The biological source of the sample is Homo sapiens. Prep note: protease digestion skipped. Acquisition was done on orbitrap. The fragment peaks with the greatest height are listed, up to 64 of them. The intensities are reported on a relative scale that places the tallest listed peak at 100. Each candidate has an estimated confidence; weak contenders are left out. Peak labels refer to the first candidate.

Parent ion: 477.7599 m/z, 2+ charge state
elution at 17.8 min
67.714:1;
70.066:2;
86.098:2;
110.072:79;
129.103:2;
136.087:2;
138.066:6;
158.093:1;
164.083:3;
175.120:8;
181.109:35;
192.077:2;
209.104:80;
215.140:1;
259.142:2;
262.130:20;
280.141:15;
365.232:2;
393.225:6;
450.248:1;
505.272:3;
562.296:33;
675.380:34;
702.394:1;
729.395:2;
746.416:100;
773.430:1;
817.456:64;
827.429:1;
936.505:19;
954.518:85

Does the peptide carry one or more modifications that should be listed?
No, nothing to report.

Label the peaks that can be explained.
y1 +R: 175.12
y5: 505.27
y6 +G: 562.30
y7 +L: 675.38
y8 +A: 746.42
y9 +A: 817.46
b2 +HA: 209.10
b3 +A: 280.14
b4 +L: 393.23
b5 +G: 450.25
y1-NH3: 158.09
y2-NH3: 259.14
y8-NH3: 729.40
b3-H2O: 262.13
a2: 181.11
a4: 365.23
precursor: 954.52
immonium L/I: 86.10
immonium H: 110.07

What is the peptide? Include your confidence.
* HAALGGTATR, almost certain, 99%

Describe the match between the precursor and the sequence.
The calculated m/z is 477.7594, so the error is +1.0 ppm.

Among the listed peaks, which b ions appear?
b2, b3, b4 and b5.

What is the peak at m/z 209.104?
m/z 209.104 is due to b2, that is, the first 2 residues (HA), charge 1+.